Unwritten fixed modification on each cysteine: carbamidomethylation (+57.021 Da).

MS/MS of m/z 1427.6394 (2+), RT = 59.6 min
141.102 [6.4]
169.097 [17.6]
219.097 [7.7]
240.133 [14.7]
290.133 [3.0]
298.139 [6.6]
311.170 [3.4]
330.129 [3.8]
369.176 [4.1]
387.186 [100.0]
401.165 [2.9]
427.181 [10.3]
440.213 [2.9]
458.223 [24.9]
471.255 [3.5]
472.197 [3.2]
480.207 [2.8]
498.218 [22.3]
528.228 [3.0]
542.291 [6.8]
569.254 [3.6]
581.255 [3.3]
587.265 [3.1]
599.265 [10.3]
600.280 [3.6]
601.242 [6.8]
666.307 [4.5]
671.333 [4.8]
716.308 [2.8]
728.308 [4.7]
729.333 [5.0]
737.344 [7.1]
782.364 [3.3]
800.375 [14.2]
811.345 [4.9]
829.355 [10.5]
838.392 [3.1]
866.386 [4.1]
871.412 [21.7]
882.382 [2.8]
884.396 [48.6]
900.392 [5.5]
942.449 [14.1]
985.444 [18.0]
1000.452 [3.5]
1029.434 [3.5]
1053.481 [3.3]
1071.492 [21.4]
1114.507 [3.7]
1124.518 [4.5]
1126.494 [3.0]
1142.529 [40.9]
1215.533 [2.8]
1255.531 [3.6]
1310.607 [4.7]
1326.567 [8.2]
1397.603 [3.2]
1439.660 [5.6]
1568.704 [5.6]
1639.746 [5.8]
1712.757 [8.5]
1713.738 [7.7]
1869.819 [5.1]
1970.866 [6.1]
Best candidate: AAEEAEKAAAEAPAEEATETPAEEAPAAE
Certainty: almost certain
Other contenders: nothing close
Mods: none
Theoretical neutral mass: 2853.2676 Da
Mass error: -1.2 ppm
Matched intensity: 83%
Cleavages seen: 21 of 28
Protein: Small ribosomal subunit protein bS16 (rpsP, A0AB37MEI3)
Neutral mass: 2853.264 Da
Order not shown by the fragments: A1-E4, P13-A14, T18-E19, P21-A22, A28-E29
Peaks accounted for: internal-AP-CO = 141.102; internal-AP = 169.097; y2 = 219.097; internal-APA = 240.133; y3 = 290.133; internal-EAP = 298.139; internal-APAA = 311.170; internal-AEE = 330.129; y4-H2O = 369.176; y4 = 387.186; b4 = 401.165; internal-PAEE = 427.181; y5-H2O = 440.213; y5 = 458.223; b5 = 472.197; internal-PAEEA = 498.218; y6-H2O = 569.254; y6 = 587.265; internal-PAEEAT = 599.265; b6 = 601.242; y7 = 716.308; b7 = 729.333; b8-H2O = 782.364; b8 = 800.375; y9-H2O = 866.386; b9 = 871.412; y9 = 884.396; b10 = 942.449; y10 = 985.444; b11-H2O = 1053.481; b11 = 1071.492; b12-H2O = 1124.518; b12 = 1142.529; y12 = 1215.533; b14 = 1310.607; y14-H2O = 1397.603; b15 = 1439.660; b16 = 1568.704; b17 = 1639.746; y17 = 1712.757; b19 = 1869.819; b20 = 1970.866

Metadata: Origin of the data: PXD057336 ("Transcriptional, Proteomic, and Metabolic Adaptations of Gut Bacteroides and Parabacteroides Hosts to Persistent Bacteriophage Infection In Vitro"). The protease here was trypsin. Instrument and fragmentation method: Orbitrap Exploris 480, HCD.